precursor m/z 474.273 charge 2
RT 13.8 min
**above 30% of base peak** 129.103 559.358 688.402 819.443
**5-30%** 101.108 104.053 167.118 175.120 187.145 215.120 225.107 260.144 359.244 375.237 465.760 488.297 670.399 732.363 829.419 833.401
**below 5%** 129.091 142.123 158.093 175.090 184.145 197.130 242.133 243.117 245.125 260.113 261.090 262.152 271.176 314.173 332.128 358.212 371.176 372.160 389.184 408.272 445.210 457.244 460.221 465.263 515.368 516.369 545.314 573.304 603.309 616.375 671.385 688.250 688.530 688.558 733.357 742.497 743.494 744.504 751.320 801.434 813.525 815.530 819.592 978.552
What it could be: {"KMEAILSR": "99%"}
Mods: none
Chemical formula: C40H74N12O12S
Share of listed intensity explained: 64%
Backbone bonds with an ion: 7 of 7
Protein: Cobyrinic acid a,c-diamide synthase family protein (DVU_1438, Q72C46)
Location: 316-323
Species: Nitratidesulfovibrio vulgaris
Measured neutral mass: 946.531 Da
Residues whose order the peaks leave open: none
Fragment ions:
* 101.11 = a1
* 104.05 = imm M
* 158.09 = y1-NH3
* 175.12 = y1
* 242.13 = b2-H2O
* 243.12 = b2-NH3
* 245.13 = y2-NH3
* 260.14 = b2
* 261.09 = int. ME
* 262.15 = y2
* 271.18 = y5-H2O++
* 314.17 = int. EAI
* 332.13 = int. MEA
* 358.21 = y3-NH3
* 371.18 = b3-H2O
* 372.16 = b3-NH3
* 375.24 = y3
* 389.18 = b3
* 445.21 = int. MEAI
* 460.22 = b4
* 465.26 = parent-H2O++
* 465.76 = parent-NH3++
* 545.31 = a5
* 559.36 = y5
* 573.30 = b5
* 688.40 = y6
* 801.43 = y7-H2O
* 819.44 = y7

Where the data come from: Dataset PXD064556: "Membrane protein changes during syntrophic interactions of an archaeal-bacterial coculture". The study's record names Nitratidesulfovibrio vulgaris str. Hildenborough and Methanococcus maripaludis S2. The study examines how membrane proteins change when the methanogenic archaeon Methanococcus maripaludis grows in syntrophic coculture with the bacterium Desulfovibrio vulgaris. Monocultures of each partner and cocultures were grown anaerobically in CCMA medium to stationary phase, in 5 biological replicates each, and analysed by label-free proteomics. The peptides come from proteins digested with trypsin. Instrument and fragmentation method: Orbitrap Exploris 480, HCD.